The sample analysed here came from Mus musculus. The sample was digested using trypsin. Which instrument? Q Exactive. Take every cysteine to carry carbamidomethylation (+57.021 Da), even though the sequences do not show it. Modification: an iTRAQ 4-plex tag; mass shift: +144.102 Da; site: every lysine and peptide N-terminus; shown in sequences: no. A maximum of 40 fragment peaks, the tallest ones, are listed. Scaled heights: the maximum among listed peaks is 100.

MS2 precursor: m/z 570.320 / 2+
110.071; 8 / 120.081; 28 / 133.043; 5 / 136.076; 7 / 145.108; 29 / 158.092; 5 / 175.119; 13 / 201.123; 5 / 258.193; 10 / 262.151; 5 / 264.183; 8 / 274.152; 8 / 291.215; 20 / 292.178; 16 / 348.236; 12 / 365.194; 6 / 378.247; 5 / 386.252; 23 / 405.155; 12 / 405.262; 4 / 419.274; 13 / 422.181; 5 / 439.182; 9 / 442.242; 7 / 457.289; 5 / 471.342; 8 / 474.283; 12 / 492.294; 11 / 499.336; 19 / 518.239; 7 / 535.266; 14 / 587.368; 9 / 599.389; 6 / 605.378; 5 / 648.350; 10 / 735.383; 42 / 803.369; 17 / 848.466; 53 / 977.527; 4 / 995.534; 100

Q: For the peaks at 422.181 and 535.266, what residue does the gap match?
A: Delta = 113.085; match: leucine or isoleucine (L/I) (residue mass 113.084).

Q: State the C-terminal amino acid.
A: Arginine, R.

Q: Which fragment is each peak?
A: y1 (175.119) | y2 (262.151) | y3 (422.181) | y4 (535.266) | y5 (648.350) | y6 (735.383) | y7 (848.466) | b1 (292.178) | b2 (405.262) | b3 (492.294) | b4 (605.378) | y1-NH3 (158.092) | y3-NH3 (405.155) | y4-NH3 (518.239) | b3-H2O (474.283) | b4-H2O (587.368) | a1 (264.183) | internal LS (201.123) | imm(F) (120.081) | imm(C(cam)) (133.043) | cleaved tag (145.108)

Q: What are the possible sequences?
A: FLSILCSR
Conf.: firm

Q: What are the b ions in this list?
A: b1, b2, b3 and b4.